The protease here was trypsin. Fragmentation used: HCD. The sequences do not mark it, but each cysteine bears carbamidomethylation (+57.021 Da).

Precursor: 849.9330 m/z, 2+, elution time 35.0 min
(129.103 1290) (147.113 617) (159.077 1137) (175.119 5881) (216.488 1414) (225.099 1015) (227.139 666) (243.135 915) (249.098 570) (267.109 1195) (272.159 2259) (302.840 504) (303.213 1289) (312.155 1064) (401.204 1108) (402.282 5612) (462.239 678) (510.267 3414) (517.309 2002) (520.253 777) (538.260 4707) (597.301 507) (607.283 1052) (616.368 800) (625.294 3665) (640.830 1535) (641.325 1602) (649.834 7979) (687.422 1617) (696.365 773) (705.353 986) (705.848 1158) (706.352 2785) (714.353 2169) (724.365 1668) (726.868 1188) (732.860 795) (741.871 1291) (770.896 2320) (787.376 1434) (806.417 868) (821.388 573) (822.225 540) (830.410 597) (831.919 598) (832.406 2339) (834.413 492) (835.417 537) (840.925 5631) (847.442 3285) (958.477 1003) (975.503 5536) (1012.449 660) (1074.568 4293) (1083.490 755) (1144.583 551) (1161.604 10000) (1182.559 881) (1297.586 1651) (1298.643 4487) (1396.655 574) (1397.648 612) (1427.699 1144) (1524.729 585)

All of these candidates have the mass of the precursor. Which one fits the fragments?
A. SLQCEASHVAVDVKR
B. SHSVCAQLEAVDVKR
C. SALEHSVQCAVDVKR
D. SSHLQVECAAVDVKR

SALEHSVQCAVDVKR, listed as C.

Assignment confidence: 99%
Assigned peaks: 1161.604 y10 | 649.834 y11^2 | 175.119 y1 | 840.925 parent-18^2 | 402.282 y3 | 975.503 y8 | 538.260 b5 | 1298.643 y11 | 1074.568 y9 | 625.294 b6 | 510.267 a5 | 847.442 y7 | 706.352 b7-18 | 770.896 y13^2 | 272.159 b3 | 714.353 y12^2 | 517.309 y4 | 724.365 b7 | 1297.586 b12 | 687.422 y6 | 641.325 y11-17^2 | 640.830 y11-18^2 | 303.213 y2 | 267.109 EH internal | 705.848 y12-17^2 | 1427.699 y12 | 159.077 b2 | 401.204 b4 | 607.283 b6-18 | 225.099 HS internal | 958.477 y8-17 | 705.353 y12-18^2 | 243.135 LE internal | 1182.559 b11 | 806.417 y14^2 | 616.368 y5 | 520.253 b5-18 | 696.365 a7 | 1083.490 b10 | 1012.449 b9 | 1397.648 b13+i | 830.410 y7-17 | 1524.729 b14 | 1396.655 b13 | 249.098 EH-18 internal | 1144.583 y10-17 | 597.301 a6 | 834.413 b8-18